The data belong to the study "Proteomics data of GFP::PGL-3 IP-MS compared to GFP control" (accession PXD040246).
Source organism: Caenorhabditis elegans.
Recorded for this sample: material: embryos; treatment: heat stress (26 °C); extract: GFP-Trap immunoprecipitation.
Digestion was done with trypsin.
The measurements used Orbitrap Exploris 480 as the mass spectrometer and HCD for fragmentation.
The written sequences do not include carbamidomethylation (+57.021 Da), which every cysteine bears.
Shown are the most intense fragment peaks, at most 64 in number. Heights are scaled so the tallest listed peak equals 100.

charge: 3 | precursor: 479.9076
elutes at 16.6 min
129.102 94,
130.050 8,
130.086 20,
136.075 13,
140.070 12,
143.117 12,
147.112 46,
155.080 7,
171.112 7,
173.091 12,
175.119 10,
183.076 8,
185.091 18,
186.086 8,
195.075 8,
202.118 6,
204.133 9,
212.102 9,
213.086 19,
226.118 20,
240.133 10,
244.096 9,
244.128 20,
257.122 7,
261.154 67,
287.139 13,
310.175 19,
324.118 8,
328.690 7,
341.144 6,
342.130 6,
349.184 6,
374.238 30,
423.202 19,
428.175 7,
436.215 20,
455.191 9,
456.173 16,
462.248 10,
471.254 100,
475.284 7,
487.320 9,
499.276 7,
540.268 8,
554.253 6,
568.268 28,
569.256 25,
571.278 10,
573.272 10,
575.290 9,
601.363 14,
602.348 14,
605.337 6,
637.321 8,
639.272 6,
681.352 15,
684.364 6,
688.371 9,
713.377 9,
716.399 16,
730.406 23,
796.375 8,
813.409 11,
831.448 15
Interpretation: GLHDESIIHSSSR
Confidence: 90%
Other candidates: none
Monoisotopic mass: 1436.7008 Da
Marked peaks:
129.102 94 [unknown],
130.050 8 [unknown],
130.086 20 [unknown],
136.075 13 [unknown],
140.070 12 [unknown],
143.117 12 [a2],
147.112 46 [unknown],
155.080 7 [unknown],
171.112 7 [b2],
173.091 12 [unknown],
175.119 10 [y1],
183.076 8 [unknown],
185.091 18 [unknown],
186.086 8 [unknown],
195.075 8 [unknown],
202.118 6 [unknown],
204.133 9 [unknown],
212.102 9 [b4++],
213.086 19 [unknown],
226.118 20 [unknown],
240.133 10 [unknown],
244.096 9 [unknown],
244.128 20 [unknown],
257.122 7 [unknown],
261.154 67 [unknown],
287.139 13 [y5++],
310.175 19 [unknown],
324.118 8 [unknown],
328.690 7 [unknown],
341.144 6 [unknown],
342.130 6 [unknown],
349.184 6 [y3],
374.238 30 [unknown],
423.202 19 [b4],
428.175 7 [unknown],
436.215 20 [y4],
455.191 9 [unknown],
456.173 16 [unknown],
462.248 10 [unknown],
471.254 100 [unknown],
475.284 7 [unknown],
487.320 9 [unknown],
499.276 7 [unknown],
540.268 8 [unknown],
554.253 6 [unknown],
568.268 28 [unknown],
569.256 25 [unknown],
571.278 10 [unknown],
573.272 10 [y5],
575.290 9 [unknown],
601.363 14 [unknown],
602.348 14 [unknown],
605.337 6 [unknown],
637.321 8 [unknown],
639.272 6 [b6],
681.352 15 [unknown],
684.364 6 [unknown],
688.371 9 [unknown],
713.377 9 [unknown],
716.399 16 [unknown],
730.406 23 [unknown],
796.375 8 [unknown],
813.409 11 [unknown],
831.448 15 [unknown]